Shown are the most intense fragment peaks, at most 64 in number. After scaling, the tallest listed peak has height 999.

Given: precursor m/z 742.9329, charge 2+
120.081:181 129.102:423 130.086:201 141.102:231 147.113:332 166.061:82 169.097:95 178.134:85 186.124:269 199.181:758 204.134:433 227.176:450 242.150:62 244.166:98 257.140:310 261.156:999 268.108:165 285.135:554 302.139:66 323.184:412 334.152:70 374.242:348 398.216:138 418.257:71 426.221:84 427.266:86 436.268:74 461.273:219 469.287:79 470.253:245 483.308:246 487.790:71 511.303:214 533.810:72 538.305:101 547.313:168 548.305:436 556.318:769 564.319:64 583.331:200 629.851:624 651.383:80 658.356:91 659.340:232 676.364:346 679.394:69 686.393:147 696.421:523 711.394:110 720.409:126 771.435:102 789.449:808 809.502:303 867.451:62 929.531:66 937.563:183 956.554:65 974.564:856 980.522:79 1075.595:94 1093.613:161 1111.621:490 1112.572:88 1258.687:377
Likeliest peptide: LIFHK[+57.0215]IQSSLGGK [90%]
Modifications: carbamidomethylation on K5
Formula: C68H113N19O18
Calculated mass: 1483.8511 Da
Precursor mass error: +0.1 ppm
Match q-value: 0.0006
Neutral mass: 1483.851 Da
Order not shown by the fragments: none
Fragment annotation: y1 147.113; y2 204.134; y3 261.156; y5 461.273; y6 548.305; y7 676.364; y8 789.449; y9 974.564; y9^2+ 487.790; y11 1258.687; y11^2+ 629.851; y12^2+ 686.393; b2 227.176; b3 374.242; b4 511.303; b5 696.421; b6 809.502; b7 937.563; b7^2+ 469.287; b9 1111.621; b9^2+ 556.318; y1-H2O 129.102; y1-NH3 130.086; y2-H2O 186.124; y7-H2O 658.356; y7-NH3 659.340; y8-H2O 771.435; y9-H2O 956.554; b5-NH3 679.394; b9-H2O 1093.613; b9-H2O^2+ 547.313; a2 199.181; a4 483.308; IQ internal 242.150; FH-CO internal 257.140; FH internal 285.135; HK[+57.0215] internal 323.184; IFH internal 398.216; K[+57.0215]IQ internal 427.266; HK[+57.0215]I internal 436.268; FHK[+57.0215] internal 470.253; immonium F 120.081

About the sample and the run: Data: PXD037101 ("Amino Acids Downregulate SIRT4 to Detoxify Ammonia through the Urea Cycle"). The sample is from Mus musculus. Experimental condition: material: liver; extract: carbamyl-lysine peptide immunoenrichment. Proteins were proteolysed with trypsin. How were the spectra acquired? On Orbitrap Fusion Lumos, using HCD.